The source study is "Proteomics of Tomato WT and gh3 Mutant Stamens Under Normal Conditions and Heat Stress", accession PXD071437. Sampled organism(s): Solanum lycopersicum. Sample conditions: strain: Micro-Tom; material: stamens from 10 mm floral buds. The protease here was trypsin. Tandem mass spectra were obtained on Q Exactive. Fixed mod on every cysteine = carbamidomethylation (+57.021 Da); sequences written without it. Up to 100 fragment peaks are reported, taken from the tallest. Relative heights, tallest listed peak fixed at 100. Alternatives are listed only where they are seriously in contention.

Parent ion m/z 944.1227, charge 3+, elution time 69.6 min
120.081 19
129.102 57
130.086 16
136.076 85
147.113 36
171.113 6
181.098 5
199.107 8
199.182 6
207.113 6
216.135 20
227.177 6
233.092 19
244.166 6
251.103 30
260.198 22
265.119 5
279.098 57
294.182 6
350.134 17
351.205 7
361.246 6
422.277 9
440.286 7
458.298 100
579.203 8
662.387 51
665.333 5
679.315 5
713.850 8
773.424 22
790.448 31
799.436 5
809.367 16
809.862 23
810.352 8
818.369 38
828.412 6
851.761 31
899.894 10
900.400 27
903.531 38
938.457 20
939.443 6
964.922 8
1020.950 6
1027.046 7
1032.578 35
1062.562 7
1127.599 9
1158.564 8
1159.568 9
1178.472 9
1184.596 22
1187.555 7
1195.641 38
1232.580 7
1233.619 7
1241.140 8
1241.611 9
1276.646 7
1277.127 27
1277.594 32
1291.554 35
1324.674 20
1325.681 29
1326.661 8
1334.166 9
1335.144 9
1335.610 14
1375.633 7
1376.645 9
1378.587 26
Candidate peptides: {"YDANDEANRELSKQ[Deamidated]YEIQGFPTIK": "secure"}
PTMs: deamidation on Q14 | Bond coverage: 17 of 23 | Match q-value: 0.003 | From protein: Protein disulfide-isomerase (A0A3Q7HIP9) | Residues: 918-941 | Neutral mass: 2829.346 Da
Fragment ions: immonium F = 120.081; y1-H2O = 129.102; y1-NH3 = 130.086; immonium Y = 136.076; y1 = 147.113; internal PT-CO = 171.113; internal PT-H2O = 181.098; internal PT = 199.107; internal SK = 216.135; a2 = 251.103; y2 = 260.198; b2 = 279.098; y5-H2O^2 = 294.182; b3 = 350.134; y3 = 361.246; y4-H2O = 440.286; y4 = 458.298; b5 = 579.203; y6 = 662.387; y7-NH3 = 773.424; y7 = 790.448; b14-H2O^2 = 809.367; b14-NH3^2 = 809.862; b14^2 = 818.369; b15^2 = 899.894; y8 = 903.531; p-NH3^3 = 938.457; b17^2 = 1020.950; y9 = 1032.578; b10 = 1178.472; y10 = 1195.641; y22^2 = 1276.646; b11 = 1291.554; y11 = 1324.674; y11 iso1 = 1325.681; y23^2 = 1334.166; b12 = 1378.587